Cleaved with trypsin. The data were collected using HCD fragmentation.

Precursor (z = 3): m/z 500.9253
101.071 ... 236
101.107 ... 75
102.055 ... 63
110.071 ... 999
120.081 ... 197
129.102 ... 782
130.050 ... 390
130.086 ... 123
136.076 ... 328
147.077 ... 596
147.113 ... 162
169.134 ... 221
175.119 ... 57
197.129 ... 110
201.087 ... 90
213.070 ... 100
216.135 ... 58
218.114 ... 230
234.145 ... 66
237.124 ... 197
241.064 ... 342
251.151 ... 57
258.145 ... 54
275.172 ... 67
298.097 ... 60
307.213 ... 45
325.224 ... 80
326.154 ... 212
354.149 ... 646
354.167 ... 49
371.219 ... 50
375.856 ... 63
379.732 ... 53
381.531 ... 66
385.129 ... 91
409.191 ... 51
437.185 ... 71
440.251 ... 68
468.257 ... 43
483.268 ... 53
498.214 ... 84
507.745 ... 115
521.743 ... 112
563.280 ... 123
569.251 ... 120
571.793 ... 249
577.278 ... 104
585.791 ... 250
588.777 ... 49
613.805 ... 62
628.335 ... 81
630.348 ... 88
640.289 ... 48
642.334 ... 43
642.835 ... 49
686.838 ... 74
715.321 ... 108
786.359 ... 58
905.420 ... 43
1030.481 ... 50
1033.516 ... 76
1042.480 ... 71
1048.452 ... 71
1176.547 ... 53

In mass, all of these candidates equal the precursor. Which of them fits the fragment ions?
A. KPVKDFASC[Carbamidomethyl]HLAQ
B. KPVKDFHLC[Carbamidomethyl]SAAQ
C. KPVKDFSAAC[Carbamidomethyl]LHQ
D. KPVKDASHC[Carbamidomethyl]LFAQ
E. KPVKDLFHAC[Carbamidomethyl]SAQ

The peptide is KPVKDFASC[Carbamidomethyl]HLAQ (A). Tally of matched b and y ions: 13 for A, 9 for B, 7 for C, 8 for D and 8 for E.

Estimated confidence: confident
Explained peaks:
147.077  y_1
218.114  y_2
468.257  y_4
715.321  y_6
786.359  y_7
1048.452  y_9
1176.547  y_10
588.777  y_10(2+)
686.838  y_12(2+)
325.224  b_3
1033.516  b_9
585.791  b_10(2+)
642.334  b_11(2+)
130.050  y_1-NH3
201.087  y_2-NH3
307.213  b_3-H2O
577.278  b_10-NH3(2+)
101.107  a_1
385.129  SC[Carbamidomethyl]H internal
440.251  PVKD internal
498.214  SC[Carbamidomethyl]HL internal
101.071  immonium Q
110.071  immonium H
120.081  immonium F
642.835  b_11(2+) 13C